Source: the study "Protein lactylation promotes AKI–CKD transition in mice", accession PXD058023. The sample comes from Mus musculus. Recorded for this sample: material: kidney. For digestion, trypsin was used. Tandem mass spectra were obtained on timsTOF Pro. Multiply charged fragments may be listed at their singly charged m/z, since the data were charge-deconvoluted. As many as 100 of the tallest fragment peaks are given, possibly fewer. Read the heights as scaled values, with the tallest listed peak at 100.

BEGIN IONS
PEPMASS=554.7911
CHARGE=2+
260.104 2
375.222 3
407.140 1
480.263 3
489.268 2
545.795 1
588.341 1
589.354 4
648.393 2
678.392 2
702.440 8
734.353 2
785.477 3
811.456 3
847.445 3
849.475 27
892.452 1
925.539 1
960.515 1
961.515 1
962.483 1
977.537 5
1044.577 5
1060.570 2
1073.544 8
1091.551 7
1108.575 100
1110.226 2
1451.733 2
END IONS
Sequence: MQM(+15.99)LK(+86.04)LDK [0.90]
Elemental formula: C47H85N11O15S2; Error: +0.8 ppm; Matched intensity: 83%; Backbone bonds with an ion: 7 of 7; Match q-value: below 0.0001
Fragment annotation:
ion	m/z
b2	260.104
y3	375.222
b3	407.140
y7-H2O++	480.263
y7++	489.268
prec-H2O++	545.795
int. M(+15.99)LK(+86.04)L	588.341
y4	589.354
y5	702.440
b5	734.353
y6-CH4SO	785.477
b6	847.445
y6	849.475
y7-NH3	960.515
b7	962.483
y7	977.537
prec	1108.575